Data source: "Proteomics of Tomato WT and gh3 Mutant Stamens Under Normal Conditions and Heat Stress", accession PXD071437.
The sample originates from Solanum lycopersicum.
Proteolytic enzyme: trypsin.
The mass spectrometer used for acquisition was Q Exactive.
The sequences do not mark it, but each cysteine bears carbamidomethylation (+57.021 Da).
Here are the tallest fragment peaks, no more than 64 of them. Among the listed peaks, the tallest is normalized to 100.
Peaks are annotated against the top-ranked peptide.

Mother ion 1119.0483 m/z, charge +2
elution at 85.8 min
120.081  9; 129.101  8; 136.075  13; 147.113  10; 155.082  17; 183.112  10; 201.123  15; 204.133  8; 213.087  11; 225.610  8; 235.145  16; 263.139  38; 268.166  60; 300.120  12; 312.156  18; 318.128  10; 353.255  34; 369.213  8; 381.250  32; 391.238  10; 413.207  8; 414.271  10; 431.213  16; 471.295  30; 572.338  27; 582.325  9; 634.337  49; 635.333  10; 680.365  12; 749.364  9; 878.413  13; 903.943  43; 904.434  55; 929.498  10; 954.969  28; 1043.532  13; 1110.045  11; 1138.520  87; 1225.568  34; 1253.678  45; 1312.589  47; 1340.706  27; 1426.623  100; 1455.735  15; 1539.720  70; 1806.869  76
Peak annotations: {"129.101": "y(1)-H2O", "136.075": "Imm-Y", "147.113": "y(1)", "155.082": "PG internal", "183.112": "b(2)-H2O", "201.123": "b(2)", "268.166": "PGL internal", "312.156": "b(3)-H2O", "318.128": "WM internal", "369.213": "TPGL internal", "381.250": "PGLI internal", "391.238": "y(3)", "413.207": "b(4)-H2O", "431.213": "b(4)", "582.325": "PGLINS internal", "634.337": "y(5)", "680.365": "b(7)-H2O", "749.364": "y(6)", "878.413": "y(7)", "903.943": "y(16)++", "1110.045": "prec-H2O++", "1138.520": "y(9)", "1225.568": "y(10)", "1312.589": "y(11)", "1426.623": "y(12)", "1539.720": "y(13)", "1806.869": "y(16)"}
First choice: LSETPGLINSSPYEDGWMIK, probability 99%
Molecular formula: C100H153N23O33S; Precursor error: +4.4 ppm; Intensity explained: 66%; Backbone bonds with an ion: 12 of 19; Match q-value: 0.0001; Precursor neutral mass: 2236.082 Da